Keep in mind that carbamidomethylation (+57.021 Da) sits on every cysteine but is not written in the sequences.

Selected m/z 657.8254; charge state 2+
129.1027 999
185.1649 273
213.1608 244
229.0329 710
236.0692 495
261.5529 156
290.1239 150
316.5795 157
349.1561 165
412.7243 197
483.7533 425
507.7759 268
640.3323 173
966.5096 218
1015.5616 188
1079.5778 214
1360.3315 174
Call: KSGTALHEAALCG
Confidence: strong, 90%
Molecular formula: C54H91N17O19S | Error: -2.7 ppm | Matched intensity: 33% | Organism: Homo sapiens | Residues whose order the peaks leave open: K1-E8, C12-G13
Fragment matches: 236.0692: y2+, 349.1561: y3+, 412.7243: b8++, 483.7533: b10++, 966.5096: b10+, 1079.5778: b11+

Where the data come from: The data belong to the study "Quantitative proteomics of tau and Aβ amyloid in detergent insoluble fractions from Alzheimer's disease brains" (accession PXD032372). The analysed material came from Homo sapiens. Sample conditions: material: frontal cortex; clinical group: Alzheimer's disease. Digested with Lys-N. These are HCD spectra acquired on Orbitrap Eclipse.